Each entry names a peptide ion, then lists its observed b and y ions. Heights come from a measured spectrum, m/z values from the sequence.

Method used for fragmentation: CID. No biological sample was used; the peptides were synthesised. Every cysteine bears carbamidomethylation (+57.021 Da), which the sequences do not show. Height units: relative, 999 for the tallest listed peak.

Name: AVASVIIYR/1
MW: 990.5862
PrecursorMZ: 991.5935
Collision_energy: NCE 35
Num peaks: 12
329.182 246 b4
338.182 287 y2
428.250 780 b5
451.266 465 y3
541.334 999 b6
564.350 506 y4
654.419 410 b7
663.419 383 y5
750.451 410 y6
817.482 192 b8
821.488 383 y7
920.556 150 y8

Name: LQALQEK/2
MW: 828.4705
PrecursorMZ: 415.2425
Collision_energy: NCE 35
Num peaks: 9
147.113 10 y1
242.150 370 b2
276.155 20 y2
313.187 70 b3
358.701 40 y6++
404.214 30 y3
517.298 100 y4
588.335 999 y5
716.394 60 y6

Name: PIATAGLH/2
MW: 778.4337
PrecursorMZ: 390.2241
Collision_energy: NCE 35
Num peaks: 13
156.077 110 y1
211.144 320 b2
282.181 90 b3
326.182 50 y3
341.698 10 y7++
383.229 50 b4
397.219 40 y4
454.266 20 b5
498.267 130 y5
511.287 20 b6
569.304 999 y6
624.372 30 b7
682.388 100 y7

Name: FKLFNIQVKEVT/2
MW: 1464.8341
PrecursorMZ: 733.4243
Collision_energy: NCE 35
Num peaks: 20
276.171 60 b2
389.255 50 b3
476.271 90 y4
536.323 50 b4
559.840 10 b9++
575.340 40 y5
624.361 280 b10++
650.366 30 b5
659.890 250 y11++
673.895 999 b11++
703.398 40 y6
763.450 90 b6
816.483 30 y7
891.509 60 b7
930.525 40 y8
990.577 160 b8
1077.594 60 y9
1118.672 60 b9
1190.678 90 y10
1247.715 20 b10

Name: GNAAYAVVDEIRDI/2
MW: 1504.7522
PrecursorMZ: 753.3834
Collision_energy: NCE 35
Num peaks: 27
243.109 20 b3
247.129 50 y2
314.146 50 b4
403.230 420 y3
477.209 100 b5
515.282 10 y9++
516.314 210 y4
548.246 100 b6
630.323 999 b12++
632.333 20 y11++
645.357 200 y5
647.315 160 b7
667.851 10 y12++
687.836 689 b13++
724.873 150 y13++
746.383 20 b8
760.384 370 y6
859.452 649 y7
861.410 110 b9
958.520 360 y8
990.453 130 b10
1029.557 390 y9
1103.537 360 b11
1192.621 180 y10
1259.638 210 b12
1263.658 50 y11
1374.665 50 b13